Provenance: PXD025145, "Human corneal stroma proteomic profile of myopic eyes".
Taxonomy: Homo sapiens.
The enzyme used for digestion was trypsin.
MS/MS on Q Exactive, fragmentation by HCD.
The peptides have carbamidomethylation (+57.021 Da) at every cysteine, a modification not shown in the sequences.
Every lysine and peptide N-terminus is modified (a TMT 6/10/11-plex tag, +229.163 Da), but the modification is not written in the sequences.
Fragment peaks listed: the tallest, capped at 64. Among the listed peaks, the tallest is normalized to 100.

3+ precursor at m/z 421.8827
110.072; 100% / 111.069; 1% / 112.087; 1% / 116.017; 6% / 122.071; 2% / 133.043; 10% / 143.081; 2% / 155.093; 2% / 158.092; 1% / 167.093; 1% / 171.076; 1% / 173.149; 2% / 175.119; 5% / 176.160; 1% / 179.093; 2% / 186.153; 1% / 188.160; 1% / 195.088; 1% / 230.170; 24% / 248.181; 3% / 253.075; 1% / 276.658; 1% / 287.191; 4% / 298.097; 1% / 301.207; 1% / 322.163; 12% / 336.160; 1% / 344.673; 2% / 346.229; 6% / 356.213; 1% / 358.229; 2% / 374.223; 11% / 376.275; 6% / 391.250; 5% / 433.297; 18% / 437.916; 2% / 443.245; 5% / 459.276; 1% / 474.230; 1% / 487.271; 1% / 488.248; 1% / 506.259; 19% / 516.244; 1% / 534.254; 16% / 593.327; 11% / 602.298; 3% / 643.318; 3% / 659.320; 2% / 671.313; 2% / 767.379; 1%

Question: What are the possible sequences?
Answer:
1. GSCHCGK: very strong, 99%

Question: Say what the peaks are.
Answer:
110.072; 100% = Imm-H / 111.069; 1% = ? / 112.087; 1% = ? / 116.017; 6% = ? / 122.071; 2% = ? / 133.043; 10% = Imm-C(cam) / 143.081; 2% = ? / 155.093; 2% = ? / 158.092; 1% = ? / 167.093; 1% = ? / 171.076; 1% = ? / 173.149; 2% = ? / 175.119; 5% = ? / 176.160; 1% = ? / 179.093; 2% = ? / 186.153; 1% = ? / 188.160; 1% = ? / 195.088; 1% = ? / 230.170; 24% = intact tag / 248.181; 3% = ? / 253.075; 1% = ? / 276.658; 1% = ? / 287.191; 4% = b1+ / 298.097; 1% = int. CH / 301.207; 1% = ? / 322.163; 12% = ? / 336.160; 1% = b4++ / 344.673; 2% = ? / 346.229; 6% = a2+ / 356.213; 1% = b2-H2O+ / 358.229; 2% = ? / 374.223; 11% = b2+ / 376.275; 6% = y1+ / 391.250; 5% = ? / 433.297; 18% = y2+ / 437.916; 2% = ? / 443.245; 5% = ? / 459.276; 1% = ? / 474.230; 1% = ? / 487.271; 1% = ? / 488.248; 1% = ? / 506.259; 19% = a3+ / 516.244; 1% = b3-H2O+ / 534.254; 16% = b3+ / 593.327; 11% = y3+ / 602.298; 3% = ? / 643.318; 3% = a4+ / 659.320; 2% = ? / 671.313; 2% = b4+ / 767.379; 1% = ?

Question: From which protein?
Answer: Integrin beta-like protein 1 (ITGBL1, O95965), residues 427 to 433.

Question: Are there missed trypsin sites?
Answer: No site was missed.

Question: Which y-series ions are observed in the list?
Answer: y1, y2 and y3.

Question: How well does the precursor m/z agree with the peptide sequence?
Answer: theoretical_mz=421.8828; error=-0.2 ppm.